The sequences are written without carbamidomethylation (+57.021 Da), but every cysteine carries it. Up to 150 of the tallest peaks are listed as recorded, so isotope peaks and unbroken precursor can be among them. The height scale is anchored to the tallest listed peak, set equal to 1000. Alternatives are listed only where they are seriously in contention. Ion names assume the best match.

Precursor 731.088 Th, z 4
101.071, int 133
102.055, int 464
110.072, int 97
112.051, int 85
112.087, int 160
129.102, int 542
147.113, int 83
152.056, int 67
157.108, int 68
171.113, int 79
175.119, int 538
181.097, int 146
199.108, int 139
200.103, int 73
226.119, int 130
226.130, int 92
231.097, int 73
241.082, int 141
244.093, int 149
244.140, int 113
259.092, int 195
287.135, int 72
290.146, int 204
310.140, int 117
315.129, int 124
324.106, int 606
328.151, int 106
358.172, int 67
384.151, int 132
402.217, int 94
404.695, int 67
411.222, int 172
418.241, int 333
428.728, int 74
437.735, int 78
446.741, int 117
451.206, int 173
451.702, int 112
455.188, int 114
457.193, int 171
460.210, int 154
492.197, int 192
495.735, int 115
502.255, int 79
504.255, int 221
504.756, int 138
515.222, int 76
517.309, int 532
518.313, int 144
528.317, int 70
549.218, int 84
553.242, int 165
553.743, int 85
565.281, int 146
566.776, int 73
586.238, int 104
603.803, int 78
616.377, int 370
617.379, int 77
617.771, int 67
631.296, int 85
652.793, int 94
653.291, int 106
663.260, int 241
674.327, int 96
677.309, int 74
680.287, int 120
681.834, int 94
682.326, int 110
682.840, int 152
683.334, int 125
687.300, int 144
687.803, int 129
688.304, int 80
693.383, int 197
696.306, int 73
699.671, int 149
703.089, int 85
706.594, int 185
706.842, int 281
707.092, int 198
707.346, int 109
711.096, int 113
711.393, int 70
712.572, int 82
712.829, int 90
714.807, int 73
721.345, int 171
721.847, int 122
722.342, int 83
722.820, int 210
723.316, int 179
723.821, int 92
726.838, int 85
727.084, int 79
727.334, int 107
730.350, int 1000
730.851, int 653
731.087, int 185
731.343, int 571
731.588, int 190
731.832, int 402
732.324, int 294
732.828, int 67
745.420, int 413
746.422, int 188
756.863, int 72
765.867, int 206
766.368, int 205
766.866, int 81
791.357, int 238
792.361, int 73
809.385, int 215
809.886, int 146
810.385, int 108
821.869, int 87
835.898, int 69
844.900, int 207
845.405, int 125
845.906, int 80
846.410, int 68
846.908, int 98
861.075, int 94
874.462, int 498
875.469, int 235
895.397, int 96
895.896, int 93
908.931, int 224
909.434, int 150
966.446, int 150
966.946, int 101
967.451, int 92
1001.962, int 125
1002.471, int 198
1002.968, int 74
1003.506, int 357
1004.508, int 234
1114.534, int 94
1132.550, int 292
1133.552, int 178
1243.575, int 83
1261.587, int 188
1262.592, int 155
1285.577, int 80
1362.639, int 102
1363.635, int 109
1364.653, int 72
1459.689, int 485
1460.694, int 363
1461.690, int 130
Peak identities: 101.071 immonium Q, 102.055 immonium E, 112.087 immonium R-NH3, 157.108 y1-H2O, 171.113 internal-PT-CO, 175.119 y1, 181.097 internal-PT-H2O, 199.108 internal-PT, 200.103 internal-QA, 226.119 internal-PAG, 226.130 b2-H3PO4, 231.097 internal-TE, 241.082 internal-EE-H2O, 244.093 internal-ADG, 259.092 internal-EE, 287.135 internal-GAAS, 290.146 y2, 310.140 internal-PTE-H2O, 315.129 internal-QAD, 324.106 b2, 328.151 internal-PTE, 411.222 b8-H3PO4^2+, 418.241 y3, 428.728 y7-H2O^2+, 437.735 y7^2+, 446.741 b9-H3PO4^2+, 451.206 b8-H2O^2+, 451.702 b8-NH3^2+, 457.193 internal-PTEE, 460.210 b8^2+, 492.197 b4, 502.255 y8^2+, 504.255 b10-H3PO4^2+, 504.756 b10-H3PO4^2+ M+1, 517.309 y4, 518.313 y4 M+1, 549.218 b5, 553.242 b10^2+, 553.743 b10^2+ M+1, 565.281 b6-H3PO4, 566.776 y9^2+, 586.238 internal-PTEEE, 603.803 b13-H3PO4^2+, 616.377 y5, 617.379 y5 M+1, 631.296 y10^2+, 652.793 b13^2+, 653.291 b13^2+ M+1, 663.260 b6, 682.840 b15-H3PO4^2+, 683.334 b15-H3PO4^2+ M+1, 687.300 b14-H2O^2+, 687.803 b14-H2O^2+ M+1, 688.304 b14-H2O^2+ M+2, 693.383 b7-H3PO4, 696.306 b14^2+, 706.594 p-H3PO4^4+, 706.842 p-H3PO4^4+ M+1, 707.092 p-H3PO4^4+ M+2, 707.346 p-H3PO4^4+ M+3, 721.345 y12-H2O^2+, 721.847 y12-H2O^2+ M+1, 722.342 y12-H2O^2+ M+2, 722.820 b15-H2O^2+, 723.316 b15-H2O^2+ M+1, 723.821 b15-H2O^2+ M+2, 731.087 p^4+, 731.343 p^4+ M+1, 731.588 p^4+ M+2, 731.832 p^4+ M+3, 745.420 y6, 746.422 y6 M+1, 756.863 y13-H2O^2+, 765.867 y13^2+, 766.368 y13^2+ M+1, 766.866 y13^2+ M+2, 791.357 b7, 792.361 b7 M+1, 809.385 y14^2+, 809.886 y14^2+ M+1, 810.385 y14^2+ M+2, 821.869 b17-H2O^2+, 835.898 y15-H2O^2+, 844.900 y15^2+, 845.405 y15^2+ M+1, 845.906 y15^2+ M+2, 846.410 y15^2+ M+3, 874.462 y7, 875.469 y7 M+1, 895.397 b18^2+, 895.896 b18^2+ M+1, 908.931 y17^2+, 909.434 y17^2+ M+1, 966.446 y18^2+, 966.946 y18^2+ M+1, 967.451 y18^2+ M+2, 1001.962 y19^2+, 1002.471 y19^2+ M+1, 1002.968 y19^2+ M+2, 1003.506 y8, 1004.508 y8 M+1, 1114.534 y9-H2O, 1132.550 y9, 1133.552 y9 M+1, 1243.575 y10-H2O, 1261.587 y10, 1262.592 y10 M+1, 1362.639 y11, 1363.635 y11 M+1, 1364.653 y11 M+2, 1459.689 y12, 1460.694 y12 M+1, 1461.690 y12 M+2
Suggested sequence: RS[Phospho]PAGNKQADGAASAPTEEEEEVVKDR (confident)
Modified residues: phosphorylation on S2
Molecular formula: C115H190N37O50P
Calculated monoisotopic mass: 2920.3200 Da
Intensity explained: 78%
Bond coverage: 23 of 26
Protein: FERM, ARHGEF and pleckstrin domain-containing protein 1 (FARP1, Q9Y4F1)
Species: Homo sapiens
Neutral mass: 2920.323 Da
Order not fixed by the main ion series: R1-S2, P3-A4, G11-A12

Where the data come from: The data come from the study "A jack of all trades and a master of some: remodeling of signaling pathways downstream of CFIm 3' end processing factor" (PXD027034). Sampled organism(s): Homo sapiens. Sample conditions: material: cultured cells (cell line). The instrument in this experiment was Q Exactive HF.